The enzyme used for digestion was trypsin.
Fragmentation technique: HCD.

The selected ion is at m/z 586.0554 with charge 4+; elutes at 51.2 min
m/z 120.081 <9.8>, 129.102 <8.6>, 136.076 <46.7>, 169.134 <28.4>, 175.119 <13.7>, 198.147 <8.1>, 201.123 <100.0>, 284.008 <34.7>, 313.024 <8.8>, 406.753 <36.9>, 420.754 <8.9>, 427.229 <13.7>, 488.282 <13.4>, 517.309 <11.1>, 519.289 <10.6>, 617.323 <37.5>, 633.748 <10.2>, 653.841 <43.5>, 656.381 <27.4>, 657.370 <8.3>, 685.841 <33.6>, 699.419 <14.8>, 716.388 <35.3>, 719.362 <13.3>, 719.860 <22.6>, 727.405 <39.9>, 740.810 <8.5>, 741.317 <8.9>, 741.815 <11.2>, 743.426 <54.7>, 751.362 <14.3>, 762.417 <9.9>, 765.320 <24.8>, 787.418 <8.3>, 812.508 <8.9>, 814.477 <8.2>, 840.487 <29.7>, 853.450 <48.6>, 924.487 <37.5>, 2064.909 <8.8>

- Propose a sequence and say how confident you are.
  KRLEEALMADM(+15.99)LAHVEELAR - 0.95

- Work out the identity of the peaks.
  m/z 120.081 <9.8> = n/a, 129.102 <8.6> = n/a, 136.076 <46.7> = n/a, 169.134 <28.4> = n/a, 175.119 <13.7> = y1, 198.147 <8.1> = n/a, 201.123 <100.0> = n/a, 284.008 <34.7> = n/a, 313.024 <8.8> = n/a, 406.753 <36.9> = n/a, 420.754 <8.9> = b7^2, 427.229 <13.7> = y7^2, 488.282 <13.4> = y4, 517.309 <11.1> = n/a, 519.289 <10.6> = y9^2, 617.323 <37.5> = y5, 633.748 <10.2> = n/a, 653.841 <43.5> = y12-CH4SO^2, 656.381 <27.4> = b5, 657.370 <8.3> = n/a, 685.841 <33.6> = y12^2, 699.419 <14.8> = n/a, 716.388 <35.3> = y6, 719.362 <13.3> = y13-CH4SO^2, 719.860 <22.6> = y13-CH4SO^2 isotope, 727.405 <39.9> = b6, 740.810 <8.5> = n/a, 741.317 <8.9> = n/a, 741.815 <11.2> = n/a, 743.426 <54.7> = n/a, 751.362 <14.3> = y13^2, 762.417 <9.9> = n/a, 765.320 <24.8> = n/a, 787.418 <8.3> = n/a, 812.508 <8.9> = n/a, 814.477 <8.2> = n/a, 840.487 <29.7> = b7, 853.450 <48.6> = y7, 924.487 <37.5> = y8, 2064.909 <8.8> = n/a

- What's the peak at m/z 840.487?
  It is b7 at m/z 840.487: the first 7 residues (KRLEEAL), charge 1+.

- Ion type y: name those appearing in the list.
  y1, y4, y5, y6, y7, y8, y9, y12 and y13.